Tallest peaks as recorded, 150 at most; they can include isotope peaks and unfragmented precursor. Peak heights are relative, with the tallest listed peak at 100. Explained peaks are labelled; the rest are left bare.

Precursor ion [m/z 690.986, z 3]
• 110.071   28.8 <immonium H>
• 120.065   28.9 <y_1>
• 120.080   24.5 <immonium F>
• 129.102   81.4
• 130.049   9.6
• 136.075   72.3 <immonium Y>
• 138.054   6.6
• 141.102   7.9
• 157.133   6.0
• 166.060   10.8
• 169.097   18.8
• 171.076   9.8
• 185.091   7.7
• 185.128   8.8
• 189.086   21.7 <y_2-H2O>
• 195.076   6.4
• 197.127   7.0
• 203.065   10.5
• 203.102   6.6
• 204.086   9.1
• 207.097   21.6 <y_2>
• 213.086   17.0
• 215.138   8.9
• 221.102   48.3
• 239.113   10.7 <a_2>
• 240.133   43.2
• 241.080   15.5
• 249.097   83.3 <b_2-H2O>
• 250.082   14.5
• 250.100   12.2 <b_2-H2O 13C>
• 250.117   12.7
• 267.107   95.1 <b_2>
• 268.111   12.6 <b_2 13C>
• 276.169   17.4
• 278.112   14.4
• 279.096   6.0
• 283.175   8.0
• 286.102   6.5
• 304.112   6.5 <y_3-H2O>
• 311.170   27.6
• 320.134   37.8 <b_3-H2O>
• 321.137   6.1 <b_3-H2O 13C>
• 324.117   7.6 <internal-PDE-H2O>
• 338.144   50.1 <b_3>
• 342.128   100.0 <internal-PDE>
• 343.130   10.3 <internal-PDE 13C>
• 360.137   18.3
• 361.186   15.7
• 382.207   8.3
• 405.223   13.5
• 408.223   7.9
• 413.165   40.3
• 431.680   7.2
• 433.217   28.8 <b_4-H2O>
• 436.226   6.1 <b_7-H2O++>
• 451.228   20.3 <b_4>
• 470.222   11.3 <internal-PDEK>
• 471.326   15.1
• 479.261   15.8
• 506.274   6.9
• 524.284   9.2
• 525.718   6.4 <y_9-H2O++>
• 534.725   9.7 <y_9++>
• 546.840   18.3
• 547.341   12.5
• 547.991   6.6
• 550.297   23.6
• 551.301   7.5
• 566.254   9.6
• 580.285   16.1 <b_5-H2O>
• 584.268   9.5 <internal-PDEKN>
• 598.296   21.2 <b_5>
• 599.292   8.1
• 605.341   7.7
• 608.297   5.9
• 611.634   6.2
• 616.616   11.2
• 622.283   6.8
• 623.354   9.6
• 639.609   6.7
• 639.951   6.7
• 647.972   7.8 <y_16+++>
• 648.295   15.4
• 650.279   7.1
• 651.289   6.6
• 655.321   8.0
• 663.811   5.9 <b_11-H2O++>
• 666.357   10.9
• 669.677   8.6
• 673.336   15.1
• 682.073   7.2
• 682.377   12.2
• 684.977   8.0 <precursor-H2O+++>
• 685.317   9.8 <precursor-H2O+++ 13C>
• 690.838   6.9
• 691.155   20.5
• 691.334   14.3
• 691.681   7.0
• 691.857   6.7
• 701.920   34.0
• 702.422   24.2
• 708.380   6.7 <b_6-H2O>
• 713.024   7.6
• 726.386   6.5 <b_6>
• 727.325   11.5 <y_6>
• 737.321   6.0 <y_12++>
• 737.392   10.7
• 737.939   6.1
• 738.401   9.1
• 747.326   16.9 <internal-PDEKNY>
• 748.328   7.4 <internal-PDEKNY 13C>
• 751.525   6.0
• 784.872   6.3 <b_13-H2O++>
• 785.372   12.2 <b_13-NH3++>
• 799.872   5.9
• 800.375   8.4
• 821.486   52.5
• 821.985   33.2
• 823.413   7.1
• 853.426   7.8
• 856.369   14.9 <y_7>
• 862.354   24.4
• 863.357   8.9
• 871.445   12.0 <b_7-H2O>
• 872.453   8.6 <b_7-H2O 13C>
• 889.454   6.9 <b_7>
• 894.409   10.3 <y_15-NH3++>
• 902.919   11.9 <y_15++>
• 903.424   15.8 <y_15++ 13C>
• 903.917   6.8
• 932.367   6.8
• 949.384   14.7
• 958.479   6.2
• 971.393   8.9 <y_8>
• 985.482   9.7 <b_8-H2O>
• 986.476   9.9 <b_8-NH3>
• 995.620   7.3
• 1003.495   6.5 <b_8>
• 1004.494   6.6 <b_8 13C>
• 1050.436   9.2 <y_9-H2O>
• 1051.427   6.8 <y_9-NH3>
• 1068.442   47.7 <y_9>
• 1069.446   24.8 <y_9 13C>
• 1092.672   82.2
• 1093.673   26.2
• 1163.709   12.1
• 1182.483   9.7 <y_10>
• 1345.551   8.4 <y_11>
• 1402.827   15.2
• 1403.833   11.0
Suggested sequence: EHALFKYNPDEKNYDST (0.99)
Modifications: none
Monoisotopic mass: 2069.9330 Da
Matched intensity: 45%
Source protein: Disintegrin and metalloproteinase domain-containing protein 28 (ADAM28, Q9UKQ2)
Organism: Homo sapiens
Precursor neutral mass: 2069.936 Da
Order not fixed by the main ion series: K12-D15

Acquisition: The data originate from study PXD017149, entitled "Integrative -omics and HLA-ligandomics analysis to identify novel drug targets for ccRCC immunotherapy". The sample analysed here came from Homo sapiens. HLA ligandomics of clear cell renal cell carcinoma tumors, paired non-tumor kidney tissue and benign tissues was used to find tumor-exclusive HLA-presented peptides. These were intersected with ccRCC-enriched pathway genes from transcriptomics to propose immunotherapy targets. Data were acquired on peptides that had not been treated with a protease. How were the spectra acquired? On LTQ Orbitrap, using HCD.